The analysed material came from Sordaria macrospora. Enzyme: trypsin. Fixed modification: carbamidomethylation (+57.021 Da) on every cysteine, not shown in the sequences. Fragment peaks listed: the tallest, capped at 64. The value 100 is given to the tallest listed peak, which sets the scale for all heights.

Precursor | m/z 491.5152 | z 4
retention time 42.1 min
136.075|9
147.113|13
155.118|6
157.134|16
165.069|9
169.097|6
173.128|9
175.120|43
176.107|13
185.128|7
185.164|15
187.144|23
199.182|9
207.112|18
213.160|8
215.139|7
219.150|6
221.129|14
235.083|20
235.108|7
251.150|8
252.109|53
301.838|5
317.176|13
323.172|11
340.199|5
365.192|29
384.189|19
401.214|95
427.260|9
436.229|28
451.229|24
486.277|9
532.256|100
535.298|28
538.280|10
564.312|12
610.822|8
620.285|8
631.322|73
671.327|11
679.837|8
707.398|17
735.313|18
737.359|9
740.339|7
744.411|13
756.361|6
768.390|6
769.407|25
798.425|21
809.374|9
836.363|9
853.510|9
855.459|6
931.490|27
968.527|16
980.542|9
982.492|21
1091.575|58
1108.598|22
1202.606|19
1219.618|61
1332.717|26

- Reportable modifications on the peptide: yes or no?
  No.

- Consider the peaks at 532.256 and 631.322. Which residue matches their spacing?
  gap=99.066; residue=valine (V); residue mass=99.068

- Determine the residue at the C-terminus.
  Arginine, written R.

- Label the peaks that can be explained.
  internal LA-CO at 157.134, y1 at 175.120, internal LA at 185.128, internal LV-CO at 185.164, internal LV at 213.160, b2-NH3 at 235.083, internal HL at 251.150, b2 at 252.109, internal PPQ at 323.172, b3 at 365.192, y3-NH3 at 384.189, y3 at 401.214, b4 at 436.229, internal PPQQ at 451.229, y4 at 532.256, b5 at 535.298, internal PPQQL at 564.312, y5 at 631.322, b13-H2O 2+ at 707.398, y6 at 744.411, b7 at 769.407, b10 at 1091.575, b11-NH3 at 1202.606, b11 at 1219.618, b12 at 1332.717

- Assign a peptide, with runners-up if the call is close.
  NHLAVPHPPQQLVMPER - 0.99

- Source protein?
  Uncharacterized protein (SMACR_05922, A0A8S9A0C2), residues 807 to 823.

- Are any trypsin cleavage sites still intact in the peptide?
  Missed cleavages: none.

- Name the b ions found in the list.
  b2, b3, b4, b5, b7, b10, b11 and b12.